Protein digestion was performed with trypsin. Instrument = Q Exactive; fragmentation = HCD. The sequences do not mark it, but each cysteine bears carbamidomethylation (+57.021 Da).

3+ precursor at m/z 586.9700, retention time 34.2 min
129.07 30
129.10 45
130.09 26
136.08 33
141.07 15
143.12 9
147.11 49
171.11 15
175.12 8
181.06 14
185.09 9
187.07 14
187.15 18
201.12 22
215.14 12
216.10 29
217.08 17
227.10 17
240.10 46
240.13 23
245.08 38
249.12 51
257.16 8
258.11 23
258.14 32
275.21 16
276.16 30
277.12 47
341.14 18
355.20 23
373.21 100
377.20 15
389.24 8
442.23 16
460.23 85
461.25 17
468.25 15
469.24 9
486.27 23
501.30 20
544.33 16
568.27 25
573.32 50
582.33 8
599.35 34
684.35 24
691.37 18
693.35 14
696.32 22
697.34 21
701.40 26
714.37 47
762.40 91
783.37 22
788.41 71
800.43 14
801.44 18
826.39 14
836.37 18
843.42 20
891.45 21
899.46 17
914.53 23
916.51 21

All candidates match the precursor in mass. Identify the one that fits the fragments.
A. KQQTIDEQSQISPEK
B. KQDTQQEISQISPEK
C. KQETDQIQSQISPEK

The answer is KQQTIDEQSQISPEK, option A.

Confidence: 90%
Ion assignments: y1-H2O at 129.10, y1-NH3 at 130.09, y1 at 147.11, SP internal at 185.09, TI-CO internal at 187.15, IS internal at 201.12, TI internal at 215.14, QS internal at 216.10, DE-CO internal at 217.08, PE internal at 227.10, EQ-H2O internal at 240.10, b2-NH3 at 240.13, DE internal at 245.08, b2 at 257.16, EQ internal at 258.11, y2-H2O at 258.14, y2 at 276.16, y3-H2O at 355.20, y3 at 373.21, y4-H2O at 442.23, y4 at 460.23, b4-H2O at 468.25, b4-NH3 at 469.24, b4 at 486.27, y5 at 573.32, b5-NH3 at 582.33, b5 at 599.35, y6-NH3 at 684.35, b6 at 714.37, y7 at 788.41, b7-NH3 at 826.39, b7 at 843.42, y8-NH3 at 899.46